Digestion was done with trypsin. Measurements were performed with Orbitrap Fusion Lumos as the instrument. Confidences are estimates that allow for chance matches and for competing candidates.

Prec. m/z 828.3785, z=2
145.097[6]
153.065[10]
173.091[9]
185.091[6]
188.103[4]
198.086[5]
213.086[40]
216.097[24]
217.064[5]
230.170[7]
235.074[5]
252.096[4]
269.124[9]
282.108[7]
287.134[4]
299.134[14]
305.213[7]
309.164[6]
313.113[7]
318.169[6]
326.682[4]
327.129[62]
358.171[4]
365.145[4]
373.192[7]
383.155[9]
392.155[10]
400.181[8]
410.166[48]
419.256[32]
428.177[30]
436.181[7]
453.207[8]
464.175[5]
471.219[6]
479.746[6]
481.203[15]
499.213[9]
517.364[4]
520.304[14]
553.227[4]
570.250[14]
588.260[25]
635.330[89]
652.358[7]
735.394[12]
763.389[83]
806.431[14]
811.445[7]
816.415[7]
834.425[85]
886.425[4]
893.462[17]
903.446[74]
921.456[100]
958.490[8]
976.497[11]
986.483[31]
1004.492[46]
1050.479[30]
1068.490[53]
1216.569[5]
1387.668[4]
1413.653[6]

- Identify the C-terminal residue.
  Alanine (A)

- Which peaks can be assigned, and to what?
  y6 (588.260); b1 (419.256); b2 (520.304); b3 (635.330); b4 (763.389); b5 (834.425); b6 (921.456); b7 (1068.490); y4-18 (358.171); y6-18 (570.250); b5-18 (816.415); b6-18 (903.446); b7-64 (1004.492); b7-18 (1050.479); b9-64 (1216.569); a4 (735.394); a5 (806.431); a6 (893.462); int(TA-28) (145.097); int(TA) (173.091); int(PD-28) (185.091); int(NT-28) (188.103); int(NT-18) (198.086); int(PD) (213.086); int(NT) (216.097); int(SM(+15.99)-18) (217.064); int(SM(+15.99)) (235.074); int(QAS-18) (269.124); int(QAS) (287.134); int(PDN) (327.129); int(PDNT) (428.177); int(PDNTA) (499.213); intact tag (305.213)

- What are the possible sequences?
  {"(+304.21)-NTDQASM(+15.99)PDNTAA": "firm, 99%"}

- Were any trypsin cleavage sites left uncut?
  No site was missed.

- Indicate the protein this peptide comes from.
  Myosin-11 (Myh11, O08638), residues 366 to 378; it is shared, with other genes numbering 1.

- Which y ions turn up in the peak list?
  y6.